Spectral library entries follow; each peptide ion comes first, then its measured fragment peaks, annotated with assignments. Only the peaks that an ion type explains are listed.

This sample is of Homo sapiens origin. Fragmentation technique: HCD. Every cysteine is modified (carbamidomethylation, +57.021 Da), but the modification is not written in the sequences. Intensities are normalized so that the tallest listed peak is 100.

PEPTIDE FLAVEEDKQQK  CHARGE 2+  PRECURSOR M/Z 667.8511
"101.071","6" (imm. Q)
"102.055","6" (imm. E)
"120.081","66" (imm. F)
"129.102","24" (y1-H2O)
"130.086","11" (y1-NH3)
"143.117","17" (internal-AV-CO)
"147.112","17" (y1)
"171.112","10" (internal-AV)
"185.128","6" (internal-LA)
"229.118","4" (internal-VE)
"233.164","100" (a2)
"244.128","4" (internal-DK)
"258.143","5" (y2-NH3)
"261.159","78" (b2)
"275.171","5" (y2)
"300.154","3" (internal-AVE)
"332.196","51" (b3)
"372.187","6" (internal-DKQ)
"385.219","6" (y3-H2O)
"386.202","8" (y3-NH3)
"431.265","4" (b4)
"452.721","6" (y7++)
"502.259","14" (y8++)
"531.325","15" (y4)
"537.773","33" (y9++)
"594.317","13" (y10++)
"646.352","10" (y5)
"775.392","17" (y6)
"886.423","10" (y7-H2O)
"887.413","6" (y7-NH3)
"904.435","39" (y7)
"1003.503","23" (y8)
"1074.540","41" (y9)
Conf.: 0.99

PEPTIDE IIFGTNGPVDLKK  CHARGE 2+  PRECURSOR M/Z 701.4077
"120.081","37" (imm. F)
"129.102","71" (y1-H2O)
"130.086","11" (y1-NH3)
"141.066","6" (internal-GT-H2O)
"147.113","27" (y1)
"159.076","7" (internal-GT)
"187.108","12" (internal-VD-CO)
"199.180","100" (a2)
"205.097","7" (internal-FG)
"215.101","6" (internal-VD)
"227.175","35" (b2)
"275.206","6" (y2)
"388.291","21" (y3)
"503.321","7" (y4)
"553.334","7" (internal-PVDLK)
"588.325","27" (y11++)
"699.437","26" (y6)
"756.458","37" (y7)
"870.507","23" (y8)
"882.477","25" (b9-NH3)
"971.552","19" (y9)
"1011.553","8" (y10-NH3)
"1028.563","35" (y10)
"1157.625","10" (y11-H2O)
"1175.644","57" (y11)
Conf.: 0.99

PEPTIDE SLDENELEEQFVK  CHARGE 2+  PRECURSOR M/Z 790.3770
"120.081","18" (imm. F)
"129.102","22" (y1-H2O)
"130.086","14" (y1-NH3)
"147.112","22" (y1)
"173.128","100" (a2)
"201.123","62" (b2)
"217.081","12" (internal-DE-CO)
"229.117","31" (internal-LD)
"243.133","8" (internal-EL)
"244.092","14" (internal-EN)
"245.076","26" (internal-DE)
"246.180","13" (y2)
"316.149","26" (b3)
"359.118","10" (internal-DEN)
"393.248","20" (y3)
"504.281","10" (y4-NH3)
"521.307","17" (y4)
"650.347","28" (y5)
"688.277","5" (b6)
"761.378","5" (y6-H2O)
"779.390","39" (y6)
"892.473","53" (y7)
"1021.512","21" (y8)
"1135.564","27" (y9)
"1264.605","5" (y10)
"1379.626","31" (y11)
Conf.: 0.99